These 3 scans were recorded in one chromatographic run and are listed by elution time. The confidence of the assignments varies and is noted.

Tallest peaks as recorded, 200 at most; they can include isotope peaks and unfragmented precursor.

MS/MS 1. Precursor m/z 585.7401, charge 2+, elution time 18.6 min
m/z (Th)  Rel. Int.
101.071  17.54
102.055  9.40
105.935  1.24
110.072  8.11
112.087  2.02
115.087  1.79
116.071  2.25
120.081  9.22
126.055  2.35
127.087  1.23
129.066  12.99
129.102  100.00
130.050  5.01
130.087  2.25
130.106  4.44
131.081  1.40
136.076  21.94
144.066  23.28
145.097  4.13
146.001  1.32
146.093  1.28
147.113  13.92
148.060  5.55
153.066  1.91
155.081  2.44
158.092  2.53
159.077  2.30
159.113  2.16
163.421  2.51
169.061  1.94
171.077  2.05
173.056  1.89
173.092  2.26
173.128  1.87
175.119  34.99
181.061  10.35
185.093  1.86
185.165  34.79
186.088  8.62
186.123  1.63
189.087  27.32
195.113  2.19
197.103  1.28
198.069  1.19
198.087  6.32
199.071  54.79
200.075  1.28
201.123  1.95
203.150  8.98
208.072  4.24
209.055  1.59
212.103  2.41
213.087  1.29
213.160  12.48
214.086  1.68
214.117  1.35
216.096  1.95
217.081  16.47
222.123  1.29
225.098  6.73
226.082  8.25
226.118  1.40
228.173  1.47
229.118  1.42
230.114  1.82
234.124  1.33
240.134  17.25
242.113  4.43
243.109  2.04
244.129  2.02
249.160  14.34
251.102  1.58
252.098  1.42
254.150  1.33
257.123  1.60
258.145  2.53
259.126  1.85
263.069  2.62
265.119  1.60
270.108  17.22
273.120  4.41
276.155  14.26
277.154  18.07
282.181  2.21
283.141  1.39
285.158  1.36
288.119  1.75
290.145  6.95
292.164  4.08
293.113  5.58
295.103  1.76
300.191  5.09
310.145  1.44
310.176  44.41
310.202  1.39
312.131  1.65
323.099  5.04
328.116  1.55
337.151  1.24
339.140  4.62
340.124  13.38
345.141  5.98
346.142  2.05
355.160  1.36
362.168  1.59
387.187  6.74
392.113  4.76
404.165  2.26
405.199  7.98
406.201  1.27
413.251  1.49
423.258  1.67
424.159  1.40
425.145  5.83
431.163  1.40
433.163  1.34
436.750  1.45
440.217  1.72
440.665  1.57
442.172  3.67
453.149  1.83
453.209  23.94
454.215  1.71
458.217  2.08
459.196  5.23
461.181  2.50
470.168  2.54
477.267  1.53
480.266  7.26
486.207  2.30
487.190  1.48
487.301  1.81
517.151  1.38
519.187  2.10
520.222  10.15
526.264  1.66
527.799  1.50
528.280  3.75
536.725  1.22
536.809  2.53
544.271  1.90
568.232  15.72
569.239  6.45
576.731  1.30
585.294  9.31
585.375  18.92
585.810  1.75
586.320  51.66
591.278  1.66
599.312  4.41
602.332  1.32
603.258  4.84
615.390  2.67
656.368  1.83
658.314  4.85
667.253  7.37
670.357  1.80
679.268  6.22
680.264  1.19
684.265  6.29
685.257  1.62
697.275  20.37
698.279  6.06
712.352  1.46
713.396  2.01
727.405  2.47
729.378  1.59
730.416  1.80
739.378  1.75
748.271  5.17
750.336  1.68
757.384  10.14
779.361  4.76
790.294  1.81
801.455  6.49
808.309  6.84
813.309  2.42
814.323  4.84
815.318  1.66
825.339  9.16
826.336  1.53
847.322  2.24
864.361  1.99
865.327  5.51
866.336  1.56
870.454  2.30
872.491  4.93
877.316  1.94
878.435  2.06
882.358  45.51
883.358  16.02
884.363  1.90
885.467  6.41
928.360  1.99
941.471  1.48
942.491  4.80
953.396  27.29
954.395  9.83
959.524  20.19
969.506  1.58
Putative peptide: QNNFM[Oxidation]DEKE (confidence 90%)
Peaks accounted for:
mz,ion
148.060,y1 +E
276.155,y2 +K
405.199,y3 +E
520.222,y4 +D
667.253,y5 +M[Oxidation]
814.323,y6 +F
928.360,y7 +N
243.109,b2 +QN
130.050,y1-H2O
258.145,y2-H2O
259.126,y2-NH3
387.187,y3-H2O
252.098,y4-NH3(2+)
603.258,y5-CH4SO
225.098,b2-H2O
226.082,b2-NH3
339.140,b3-H2O
340.124,b3-NH3
486.207,b4-H2O
487.190,b4-NH3
748.271,b6-H2O
877.316,b7-H2O
101.071,a1
576.731,p-H2O(2+)
102.055,E immonium
120.081,F immonium
406.201,y3+i

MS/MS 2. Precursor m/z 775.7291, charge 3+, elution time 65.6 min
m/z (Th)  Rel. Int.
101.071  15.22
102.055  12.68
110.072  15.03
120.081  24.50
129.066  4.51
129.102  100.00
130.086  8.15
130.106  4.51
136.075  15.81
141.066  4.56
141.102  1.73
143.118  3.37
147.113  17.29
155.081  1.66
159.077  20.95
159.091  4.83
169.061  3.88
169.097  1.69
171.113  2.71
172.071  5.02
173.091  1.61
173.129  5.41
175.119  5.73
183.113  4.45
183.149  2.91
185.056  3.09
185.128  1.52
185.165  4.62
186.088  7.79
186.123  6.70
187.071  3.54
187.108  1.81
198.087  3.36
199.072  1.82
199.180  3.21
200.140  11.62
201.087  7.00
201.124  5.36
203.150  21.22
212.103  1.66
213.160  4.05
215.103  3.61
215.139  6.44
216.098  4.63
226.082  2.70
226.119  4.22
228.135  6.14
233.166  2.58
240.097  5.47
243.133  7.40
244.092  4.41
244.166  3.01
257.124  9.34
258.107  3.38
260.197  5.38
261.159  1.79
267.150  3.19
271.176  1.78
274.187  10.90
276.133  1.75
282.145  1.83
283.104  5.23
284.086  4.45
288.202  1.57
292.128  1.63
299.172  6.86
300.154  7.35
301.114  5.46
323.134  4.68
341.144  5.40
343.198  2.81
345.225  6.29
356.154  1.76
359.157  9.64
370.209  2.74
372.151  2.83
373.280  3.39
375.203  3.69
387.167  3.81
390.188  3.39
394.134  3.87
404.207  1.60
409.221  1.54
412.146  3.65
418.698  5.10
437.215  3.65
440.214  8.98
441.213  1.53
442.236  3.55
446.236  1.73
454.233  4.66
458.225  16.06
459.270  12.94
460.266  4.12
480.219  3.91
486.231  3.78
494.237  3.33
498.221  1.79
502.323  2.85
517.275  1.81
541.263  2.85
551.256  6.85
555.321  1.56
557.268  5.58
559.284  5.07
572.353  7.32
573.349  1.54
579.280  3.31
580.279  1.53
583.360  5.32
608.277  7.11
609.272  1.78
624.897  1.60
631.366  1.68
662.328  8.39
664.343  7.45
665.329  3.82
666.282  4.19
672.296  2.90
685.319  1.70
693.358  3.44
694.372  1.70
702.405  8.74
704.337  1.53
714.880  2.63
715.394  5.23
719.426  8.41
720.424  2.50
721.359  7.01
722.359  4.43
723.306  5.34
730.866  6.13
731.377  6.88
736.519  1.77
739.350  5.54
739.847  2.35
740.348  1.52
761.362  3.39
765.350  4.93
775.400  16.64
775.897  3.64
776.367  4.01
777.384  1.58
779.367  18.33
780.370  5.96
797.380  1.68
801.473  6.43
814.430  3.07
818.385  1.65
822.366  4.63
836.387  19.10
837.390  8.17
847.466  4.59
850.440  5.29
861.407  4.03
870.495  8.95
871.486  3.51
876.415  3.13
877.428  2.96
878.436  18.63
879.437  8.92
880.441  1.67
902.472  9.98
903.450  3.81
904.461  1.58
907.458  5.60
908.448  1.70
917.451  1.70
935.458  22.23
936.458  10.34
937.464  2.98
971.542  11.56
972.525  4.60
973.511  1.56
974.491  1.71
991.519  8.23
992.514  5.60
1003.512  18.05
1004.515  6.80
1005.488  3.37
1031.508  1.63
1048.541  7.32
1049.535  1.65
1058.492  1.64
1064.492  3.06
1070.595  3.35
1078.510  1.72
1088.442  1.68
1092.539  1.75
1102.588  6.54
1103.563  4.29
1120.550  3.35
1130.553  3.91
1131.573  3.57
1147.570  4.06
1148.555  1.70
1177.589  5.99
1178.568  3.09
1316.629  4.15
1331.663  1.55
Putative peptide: TIQDSNYGGKIPIVC[+71.0371]FAQGGGK at M+1 (confidence 60%)
Peaks accounted for:
mz,ion
147.113,y1 +K
261.159,y3 +GG
446.236,y5 +QG
517.275,y6 +A
664.343,y7 +F
215.139,b2 +TI
343.198,b3 +Q
458.225,b4 +D
822.366,b7 +SNY
1064.492,b10 +GGK
1177.589,b11 +I
694.372,b13(2+) +PI
129.102,y1-H2O
130.086,y1-NH3
186.123,y2-H2O
187.108,y2-NH3
1130.553,y11-NH3
714.880,y14-NH3(2+)
1103.563,y21-NH3(2+)
440.214,b4-H2O
775.400,p(3+)
101.071,Q immonium
120.081,F immonium
136.075,Y immonium
130.106,y1-H2O+i
441.213,b4-H2O+i

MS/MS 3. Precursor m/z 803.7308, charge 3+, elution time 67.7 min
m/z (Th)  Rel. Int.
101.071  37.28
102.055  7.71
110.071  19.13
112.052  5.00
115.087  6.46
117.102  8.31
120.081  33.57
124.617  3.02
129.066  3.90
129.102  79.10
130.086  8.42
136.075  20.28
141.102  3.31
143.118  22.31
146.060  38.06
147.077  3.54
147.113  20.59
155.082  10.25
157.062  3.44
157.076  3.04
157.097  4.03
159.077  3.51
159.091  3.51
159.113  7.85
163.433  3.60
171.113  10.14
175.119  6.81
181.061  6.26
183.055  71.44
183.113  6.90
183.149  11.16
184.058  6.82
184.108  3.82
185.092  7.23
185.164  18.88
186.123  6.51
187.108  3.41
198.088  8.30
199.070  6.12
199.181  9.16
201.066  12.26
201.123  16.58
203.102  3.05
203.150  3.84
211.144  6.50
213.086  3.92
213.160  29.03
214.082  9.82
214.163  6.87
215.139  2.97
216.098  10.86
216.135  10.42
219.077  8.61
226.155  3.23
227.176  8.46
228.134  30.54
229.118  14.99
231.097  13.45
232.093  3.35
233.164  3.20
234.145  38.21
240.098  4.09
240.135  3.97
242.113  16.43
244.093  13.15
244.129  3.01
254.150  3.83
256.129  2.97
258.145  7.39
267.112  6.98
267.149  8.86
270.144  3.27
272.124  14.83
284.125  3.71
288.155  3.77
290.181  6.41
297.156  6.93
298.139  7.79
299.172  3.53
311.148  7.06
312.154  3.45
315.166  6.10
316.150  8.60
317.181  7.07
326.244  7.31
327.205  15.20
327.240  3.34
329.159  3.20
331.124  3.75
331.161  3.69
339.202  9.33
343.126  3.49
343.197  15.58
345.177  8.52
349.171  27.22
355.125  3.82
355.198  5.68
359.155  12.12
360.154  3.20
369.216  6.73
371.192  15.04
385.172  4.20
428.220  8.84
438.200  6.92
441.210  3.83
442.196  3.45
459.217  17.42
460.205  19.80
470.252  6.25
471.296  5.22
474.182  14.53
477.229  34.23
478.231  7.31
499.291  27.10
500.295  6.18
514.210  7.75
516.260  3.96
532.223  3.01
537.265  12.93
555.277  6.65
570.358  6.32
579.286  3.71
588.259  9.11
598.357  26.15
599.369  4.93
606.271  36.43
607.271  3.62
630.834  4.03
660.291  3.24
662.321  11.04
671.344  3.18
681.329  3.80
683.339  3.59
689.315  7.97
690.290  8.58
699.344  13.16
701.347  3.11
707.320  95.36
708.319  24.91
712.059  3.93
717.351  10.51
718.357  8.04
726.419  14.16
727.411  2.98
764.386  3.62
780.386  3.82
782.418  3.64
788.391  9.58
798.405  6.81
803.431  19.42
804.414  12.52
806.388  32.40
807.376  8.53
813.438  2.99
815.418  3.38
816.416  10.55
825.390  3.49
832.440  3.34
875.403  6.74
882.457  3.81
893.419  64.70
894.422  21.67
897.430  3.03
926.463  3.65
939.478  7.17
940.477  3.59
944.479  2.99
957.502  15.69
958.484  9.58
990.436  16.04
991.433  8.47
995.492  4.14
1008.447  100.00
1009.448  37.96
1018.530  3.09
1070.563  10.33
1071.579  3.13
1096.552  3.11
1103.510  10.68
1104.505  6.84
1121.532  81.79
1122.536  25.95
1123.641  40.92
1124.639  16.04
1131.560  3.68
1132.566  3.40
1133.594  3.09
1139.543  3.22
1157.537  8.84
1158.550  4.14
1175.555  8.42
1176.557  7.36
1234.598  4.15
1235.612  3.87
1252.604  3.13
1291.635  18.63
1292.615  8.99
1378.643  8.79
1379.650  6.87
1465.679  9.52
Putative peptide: W[Dioxidation]KVDGVVQSSGILDSVTEQDSK (confidence 75%)
Peaks accounted for:
mz,ion
147.113,y1 +K
234.145,y2 +S
349.171,y3 +D
477.229,y4 +Q
606.271,y5 +E
707.320,y6 +T
806.388,y7 +V
893.419,y8 +S
1008.447,y9 +D
1121.532,y10 +L
1291.635,y12 +GI
717.351,b6
816.416,b7 +V
944.479,b8 +Q
516.260,b9(2+) +S
129.102,y1-H2O
130.086,y1-NH3
216.135,y2-H2O
331.161,y3-H2O
459.217,y4-H2O
460.205,y4-NH3
588.259,y5-H2O
689.315,y6-H2O
690.290,y6-NH3
875.403,y8-H2O
990.436,y9-H2O
1103.510,y10-H2O
681.329,y13-NH3(2+)
329.159,b2-H2O
699.344,b6-H2O
798.405,b7-H2O
926.463,b8-H2O
579.286,b11-H2O(2+)
143.118,int GI-CO
157.097,int GV
159.113,int SV-CO
171.113,int GI
183.113,int VT-H2O
187.108,int SV
198.088,int QS-H2O
199.181,int IL-CO
201.123,int VT
203.102,int TE-CO
213.086,int TE-H2O
214.082,int SSG-H2O
216.098,int QS
227.176,int IL
228.134,int VQ
229.118,int LD
231.097,int TE
232.093,int SSG
240.135,int SGI-H2O
244.093,int QD
258.145,int SGI
270.144,int SVT-H2O
272.124,int VDG
288.155,int SVT
297.156,int VQS-H2O
298.139,int LDS-H2O
315.166,int VQS
316.150,int LDS
327.205,int VVQ
331.124,int QDS
343.197,int KVD
345.177,int SSGI
359.155,int TEQ
371.192,int VDGV
474.182,int TEQD
101.071,Q immonium
102.055,E immonium
159.091,W immonium
360.154,int TEQ+i
478.231,y4+i
607.271,y5+i
708.319,y6+i
718.357,b6+i
894.422,y8+i
991.433,y9-H2O+i
1009.448,y9+i
1104.505,y10-H2O+i
1122.536,y10+i

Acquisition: Species: Sus scrofa domesticus. The study asks how hormone treatment of primary porcine endometrial cells changes the protein cargo of their secreted extracellular vesicles and their effect on embryo attachment. Vesicles from untreated cells and from cells treated with diestrus-like estradiol plus progesterone were compared by proteomics, with three biological replicates per group. Digestion protease: trypsin. Measurements were performed with Q Exactive as the instrument.